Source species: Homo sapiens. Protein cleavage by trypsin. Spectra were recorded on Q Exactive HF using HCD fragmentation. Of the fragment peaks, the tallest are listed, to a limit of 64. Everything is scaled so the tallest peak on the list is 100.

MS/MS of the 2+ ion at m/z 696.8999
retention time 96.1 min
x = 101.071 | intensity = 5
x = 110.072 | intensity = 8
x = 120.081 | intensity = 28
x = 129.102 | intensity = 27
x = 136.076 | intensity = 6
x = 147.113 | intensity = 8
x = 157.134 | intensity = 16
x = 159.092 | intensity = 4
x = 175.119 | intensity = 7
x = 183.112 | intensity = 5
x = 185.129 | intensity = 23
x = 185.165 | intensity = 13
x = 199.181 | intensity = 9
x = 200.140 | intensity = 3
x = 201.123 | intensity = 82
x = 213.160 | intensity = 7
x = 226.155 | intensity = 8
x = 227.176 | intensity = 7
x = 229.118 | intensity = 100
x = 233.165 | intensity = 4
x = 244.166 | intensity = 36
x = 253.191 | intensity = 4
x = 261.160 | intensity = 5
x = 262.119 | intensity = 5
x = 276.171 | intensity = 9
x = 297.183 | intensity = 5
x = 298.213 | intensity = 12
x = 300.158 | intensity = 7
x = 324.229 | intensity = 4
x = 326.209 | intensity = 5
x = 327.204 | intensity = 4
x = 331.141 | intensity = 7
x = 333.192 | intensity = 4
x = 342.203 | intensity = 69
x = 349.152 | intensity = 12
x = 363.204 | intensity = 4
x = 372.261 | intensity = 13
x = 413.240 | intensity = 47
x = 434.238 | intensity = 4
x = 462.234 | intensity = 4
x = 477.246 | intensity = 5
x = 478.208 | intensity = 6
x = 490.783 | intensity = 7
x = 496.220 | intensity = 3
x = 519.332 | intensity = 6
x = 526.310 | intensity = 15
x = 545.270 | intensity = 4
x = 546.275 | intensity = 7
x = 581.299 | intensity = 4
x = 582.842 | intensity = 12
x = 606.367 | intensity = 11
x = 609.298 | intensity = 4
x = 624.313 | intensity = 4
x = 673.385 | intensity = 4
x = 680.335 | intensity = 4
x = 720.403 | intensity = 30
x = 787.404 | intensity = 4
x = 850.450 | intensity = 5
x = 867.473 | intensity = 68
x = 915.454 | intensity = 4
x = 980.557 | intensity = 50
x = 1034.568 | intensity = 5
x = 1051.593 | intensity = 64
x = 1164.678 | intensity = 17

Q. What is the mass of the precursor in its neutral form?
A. The m/z less the proton mass (1.00728), all multiplied by 2, is 1391.785 Da.

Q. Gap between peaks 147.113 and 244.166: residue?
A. Spacing 97.053 -> proline (P), residue mass 97.053.

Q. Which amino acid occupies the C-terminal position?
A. Lysine (K).

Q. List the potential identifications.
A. DLLALFNSFKPK
Reliability: confident

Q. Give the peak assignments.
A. 229.118 = b2; 201.123 = a2; 342.203 = b3; 867.473 = y7; 1051.593 = y9; 980.557 = y8; 413.240 = b4; 244.166 = y2; 720.403 = y6; 120.081 = immonium F; 129.102 = y1-H2O; 185.129 = internal LA; 1164.678 = y10; 157.134 = internal LA-CO; 372.261 = y3; 298.213 = internal LLA; 582.842 = y10++; 349.152 = internal FNS; 606.367 = y5; 276.171 = internal FK; 199.181 = internal LL-CO; 147.113 = y1; 226.155 = y2-H2O; 227.176 = internal LL; 331.141 = internal FNS-H2O; 490.783 = y8++; 519.332 = y4; 850.450 = y7-NH3; 262.119 = internal FN; 1034.568 = y9-NH3; 477.246 = internal NSFK; 261.160 = internal LF; 233.165 = internal LF-CO; 434.238 = y7++; 363.204 = internal SFK; 462.234 = internal LFNS; 496.220 = internal FNSF

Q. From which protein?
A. ESF1 homolog (ESF1, Q9H501), residues 364 to 375.

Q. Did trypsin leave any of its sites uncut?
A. No missed sites.

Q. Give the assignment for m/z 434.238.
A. m/z 434.238 is due to y7++, that is, the last 7 residues (FNSFKPK), charge 2+.

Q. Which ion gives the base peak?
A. The ion at m/z 229.118 is b2, corresponding to the first 2 residues (DL), charge 1+.